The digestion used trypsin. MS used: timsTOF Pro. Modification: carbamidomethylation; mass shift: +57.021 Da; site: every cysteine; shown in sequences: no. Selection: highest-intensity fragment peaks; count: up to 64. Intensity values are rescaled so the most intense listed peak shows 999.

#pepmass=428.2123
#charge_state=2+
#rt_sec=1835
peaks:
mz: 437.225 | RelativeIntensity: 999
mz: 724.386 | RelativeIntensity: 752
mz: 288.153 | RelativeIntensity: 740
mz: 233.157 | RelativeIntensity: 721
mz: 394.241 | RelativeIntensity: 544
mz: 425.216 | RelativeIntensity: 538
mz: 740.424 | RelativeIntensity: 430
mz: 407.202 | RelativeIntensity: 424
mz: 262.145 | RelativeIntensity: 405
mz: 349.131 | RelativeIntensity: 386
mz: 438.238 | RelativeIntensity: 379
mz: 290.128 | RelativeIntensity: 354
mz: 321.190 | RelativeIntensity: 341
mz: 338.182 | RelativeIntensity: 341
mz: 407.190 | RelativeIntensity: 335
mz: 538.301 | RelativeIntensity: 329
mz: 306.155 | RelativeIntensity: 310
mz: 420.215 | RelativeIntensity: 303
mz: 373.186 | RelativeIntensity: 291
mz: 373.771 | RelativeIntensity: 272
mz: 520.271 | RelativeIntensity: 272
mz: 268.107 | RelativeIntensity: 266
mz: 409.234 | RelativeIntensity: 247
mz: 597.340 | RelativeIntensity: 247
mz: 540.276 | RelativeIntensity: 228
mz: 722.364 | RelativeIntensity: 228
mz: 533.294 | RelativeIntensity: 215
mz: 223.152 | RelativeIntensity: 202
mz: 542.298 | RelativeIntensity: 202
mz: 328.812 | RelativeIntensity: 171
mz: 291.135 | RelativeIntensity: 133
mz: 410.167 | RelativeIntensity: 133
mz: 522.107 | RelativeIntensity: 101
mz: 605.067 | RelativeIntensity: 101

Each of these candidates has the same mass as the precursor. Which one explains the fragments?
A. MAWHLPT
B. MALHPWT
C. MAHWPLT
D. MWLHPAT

D
Compare the matched b and y ions: 1 for A, 1 for B, 1 for C and 4 for D.

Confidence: 98%
Interpreted peaks: 288.153 y3 | 290.128 a2 | 306.155 int. HPA | 407.202 y4-H2O | 425.216 y4 | 538.301 y5 | 724.386 y6